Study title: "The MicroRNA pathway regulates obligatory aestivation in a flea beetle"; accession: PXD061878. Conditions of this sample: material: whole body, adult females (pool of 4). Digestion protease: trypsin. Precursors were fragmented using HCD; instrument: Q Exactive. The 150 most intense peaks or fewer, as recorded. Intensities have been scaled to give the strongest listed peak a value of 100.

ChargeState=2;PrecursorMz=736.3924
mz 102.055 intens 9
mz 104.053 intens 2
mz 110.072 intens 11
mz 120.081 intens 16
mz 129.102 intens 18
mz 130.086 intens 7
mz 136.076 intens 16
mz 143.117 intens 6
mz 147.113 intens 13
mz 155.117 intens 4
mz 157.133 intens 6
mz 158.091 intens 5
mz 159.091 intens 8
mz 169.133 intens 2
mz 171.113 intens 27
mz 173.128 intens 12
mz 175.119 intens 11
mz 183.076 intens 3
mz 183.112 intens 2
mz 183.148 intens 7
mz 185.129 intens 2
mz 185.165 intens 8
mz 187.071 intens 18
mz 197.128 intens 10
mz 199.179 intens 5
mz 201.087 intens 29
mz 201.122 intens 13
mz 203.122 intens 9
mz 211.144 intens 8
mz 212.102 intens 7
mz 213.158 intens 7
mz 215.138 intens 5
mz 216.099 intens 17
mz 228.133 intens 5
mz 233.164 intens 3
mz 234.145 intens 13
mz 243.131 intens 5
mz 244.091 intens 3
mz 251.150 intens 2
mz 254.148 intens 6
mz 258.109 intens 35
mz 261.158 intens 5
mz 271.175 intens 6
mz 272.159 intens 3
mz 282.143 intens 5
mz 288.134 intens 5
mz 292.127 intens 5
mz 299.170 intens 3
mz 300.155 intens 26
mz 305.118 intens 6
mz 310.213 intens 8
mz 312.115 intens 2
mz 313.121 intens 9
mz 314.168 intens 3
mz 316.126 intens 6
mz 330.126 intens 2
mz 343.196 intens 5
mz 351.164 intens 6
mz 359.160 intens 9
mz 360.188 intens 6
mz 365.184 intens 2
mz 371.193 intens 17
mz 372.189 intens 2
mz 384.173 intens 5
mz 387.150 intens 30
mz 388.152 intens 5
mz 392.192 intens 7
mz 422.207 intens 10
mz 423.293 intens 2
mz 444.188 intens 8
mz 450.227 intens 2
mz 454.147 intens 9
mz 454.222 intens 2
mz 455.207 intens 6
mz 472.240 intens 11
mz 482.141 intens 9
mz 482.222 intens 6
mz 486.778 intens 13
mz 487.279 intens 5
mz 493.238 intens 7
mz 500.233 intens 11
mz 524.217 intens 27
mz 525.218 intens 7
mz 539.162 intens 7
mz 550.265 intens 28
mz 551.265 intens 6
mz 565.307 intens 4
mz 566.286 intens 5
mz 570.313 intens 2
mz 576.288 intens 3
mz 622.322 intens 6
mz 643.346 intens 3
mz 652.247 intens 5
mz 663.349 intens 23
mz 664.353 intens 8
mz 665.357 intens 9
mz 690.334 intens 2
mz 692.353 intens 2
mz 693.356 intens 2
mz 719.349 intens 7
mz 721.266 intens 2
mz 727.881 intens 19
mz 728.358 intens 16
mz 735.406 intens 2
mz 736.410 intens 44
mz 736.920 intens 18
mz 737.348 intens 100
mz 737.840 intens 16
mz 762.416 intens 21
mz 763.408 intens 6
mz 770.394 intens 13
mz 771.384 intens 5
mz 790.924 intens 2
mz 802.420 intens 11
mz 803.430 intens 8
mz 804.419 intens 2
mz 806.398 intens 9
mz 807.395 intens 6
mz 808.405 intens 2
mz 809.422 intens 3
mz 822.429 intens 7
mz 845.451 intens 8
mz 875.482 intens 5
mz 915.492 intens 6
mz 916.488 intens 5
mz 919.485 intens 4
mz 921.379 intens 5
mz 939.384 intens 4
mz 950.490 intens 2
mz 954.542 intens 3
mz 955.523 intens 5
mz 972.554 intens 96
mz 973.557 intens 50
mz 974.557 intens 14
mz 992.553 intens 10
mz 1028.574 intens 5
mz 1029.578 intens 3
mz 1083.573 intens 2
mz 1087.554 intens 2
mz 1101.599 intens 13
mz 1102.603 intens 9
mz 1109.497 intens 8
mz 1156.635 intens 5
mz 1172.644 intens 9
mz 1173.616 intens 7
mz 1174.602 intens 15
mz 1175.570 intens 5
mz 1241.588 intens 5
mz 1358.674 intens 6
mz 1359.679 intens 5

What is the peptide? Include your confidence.
IGEAEPIVLGTNMK [99%]

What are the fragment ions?
102.055 immonium E
104.053 immonium M
129.102 y1-H2O
130.086 y1-NH3
143.117 a2
147.113 y1
171.113 b2
258.109 internal-GEA
272.159 a3
282.143 b3-H2O
300.155 b3
310.213 internal-PIV
343.196 a4
371.193 b4
387.150 internal-GEAE
388.152 internal-GEAE M+1
392.192 y3
423.293 internal-PIVL
472.240 a5
482.222 b5-H2O
486.778 y9(2+)
487.279 y9(2+) M+1
493.238 y4
500.233 b5
550.265 y5
551.265 y5 M+1
663.349 y6
664.353 y6 M+1
727.881 precursor-NH3(2+)
762.416 y7
954.542 y9-H2O
955.523 y9-NH3
972.554 y9
973.557 y9 M+1
974.557 y9 M+2
1101.599 y10
1102.603 y10 M+1
1172.644 y11

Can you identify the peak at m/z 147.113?
Peak m/z 147.113 -> y1: the last residue (K), charge 1+.